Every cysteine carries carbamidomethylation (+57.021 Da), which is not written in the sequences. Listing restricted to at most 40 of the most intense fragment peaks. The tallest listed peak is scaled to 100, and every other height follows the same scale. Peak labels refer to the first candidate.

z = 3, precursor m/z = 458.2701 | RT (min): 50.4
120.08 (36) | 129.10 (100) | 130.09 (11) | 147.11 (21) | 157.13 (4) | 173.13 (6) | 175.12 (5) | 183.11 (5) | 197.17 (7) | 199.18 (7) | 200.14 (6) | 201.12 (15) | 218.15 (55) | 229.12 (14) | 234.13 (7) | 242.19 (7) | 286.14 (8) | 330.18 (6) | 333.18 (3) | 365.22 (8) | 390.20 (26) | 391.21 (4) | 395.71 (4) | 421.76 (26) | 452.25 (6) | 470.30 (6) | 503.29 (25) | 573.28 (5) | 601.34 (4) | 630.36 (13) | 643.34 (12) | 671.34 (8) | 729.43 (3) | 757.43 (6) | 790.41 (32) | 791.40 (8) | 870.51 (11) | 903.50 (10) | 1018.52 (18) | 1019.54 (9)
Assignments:
| m/z | ion |
|---|---|
| 147.11 | y1 |
| 218.15 | y2 |
| 333.18 | y3 |
| 390.20 | y4 |
| 503.29 | y5 |
| 643.34 | y7 |
| 790.41 | y8 |
| 395.71 | y8²⁺ |
| 903.50 | y9 |
| 452.25 | y9²⁺ |
| 1018.52 | y10 |
| 630.36 | y12²⁺ |
| 242.19 | b2 |
| 470.30 | b4 |
| 870.51 | b8 |
| 129.10 | y1-H2O |
| 130.09 | y1-NH3 |
| 200.14 | y2-H2O |
| 201.12 | y2-NH3 |
| 229.12 | int LD |
| 286.14 | int LGD |
| 330.18 | int LFS(-18.01) |
| 120.08 | imm. F |
| 391.21 | y4 isotope |
Assignment: IKLDLFS(-18.01)ALGDAK (confidence 0.85)
PTMs: dehydration on S7; Formula: C64H105N15O18; Calculated monoisotopic mass: 1371.7762 Da; Error: +8.9 ppm; Bonds covered: 11 of 12; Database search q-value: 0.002

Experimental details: Sample conditions: run type: standard; material: synthetic tryptic peptide pool. MS instrument: Orbitrap Fusion ETD | fragmentation: HCD. The sample consists of synthetic peptides.